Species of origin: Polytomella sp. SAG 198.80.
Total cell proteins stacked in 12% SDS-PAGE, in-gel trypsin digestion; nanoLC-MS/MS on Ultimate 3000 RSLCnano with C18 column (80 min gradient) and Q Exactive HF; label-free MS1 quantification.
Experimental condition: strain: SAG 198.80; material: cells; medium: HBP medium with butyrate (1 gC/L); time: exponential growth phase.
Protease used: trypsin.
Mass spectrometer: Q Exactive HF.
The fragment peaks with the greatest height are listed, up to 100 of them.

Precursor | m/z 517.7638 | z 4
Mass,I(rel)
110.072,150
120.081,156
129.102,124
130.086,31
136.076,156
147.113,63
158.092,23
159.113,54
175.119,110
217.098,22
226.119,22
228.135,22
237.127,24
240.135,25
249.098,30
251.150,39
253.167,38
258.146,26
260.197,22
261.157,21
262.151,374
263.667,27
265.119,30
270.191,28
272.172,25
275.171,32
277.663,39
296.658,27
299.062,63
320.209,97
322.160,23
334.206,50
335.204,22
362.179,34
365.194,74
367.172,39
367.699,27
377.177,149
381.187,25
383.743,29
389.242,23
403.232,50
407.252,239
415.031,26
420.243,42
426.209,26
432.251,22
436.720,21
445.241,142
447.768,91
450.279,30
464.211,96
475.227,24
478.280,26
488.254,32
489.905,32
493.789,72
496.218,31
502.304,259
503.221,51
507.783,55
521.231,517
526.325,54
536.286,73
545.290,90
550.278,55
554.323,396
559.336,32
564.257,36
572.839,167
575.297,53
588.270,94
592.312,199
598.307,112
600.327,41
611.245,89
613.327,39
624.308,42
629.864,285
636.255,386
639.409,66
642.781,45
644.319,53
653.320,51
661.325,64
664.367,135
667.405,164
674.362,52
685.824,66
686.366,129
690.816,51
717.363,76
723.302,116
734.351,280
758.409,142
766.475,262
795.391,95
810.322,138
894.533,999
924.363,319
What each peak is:
y1+	175.119
y2+	262.151
y3+	377.177
y4+	464.211
y5+	521.231
y6+	636.255
y7+	723.302
y8+	810.322
y9+	924.363
b2+	270.191
b3+	407.252
b4+	554.323
b4++	277.663
b5+	667.405
b5++	334.206
b6+	766.475
b6++	383.743
b7+	894.533
b7++	447.768
b9++	572.839
b10++	629.864
b10+++	420.243
y1-NH3+	158.092
y5-H2O+	503.221
y12-H2O++	642.781
b2-NH3+	253.167
b3-H2O+	389.242
b8-NH3++	507.783
b11-H2O++	664.367
a4+	526.325
a5+	639.409
int(VQ)	228.135
int(HL)	251.150
int(FI)	261.157
int(VQH)	365.194
int(IVQH)	478.280
immonium H	110.072
immonium F	120.081
Best match: IRHFIVQHLNSSDGSDSR - 99%
Chemical formula: C87H138N30O29
Mass error: +0.7 ppm
Explained intensity: 61%
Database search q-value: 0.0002
Precursor neutral mass: 2067.026 Da
Residues the ladder does not order: I1-R2, H8-L9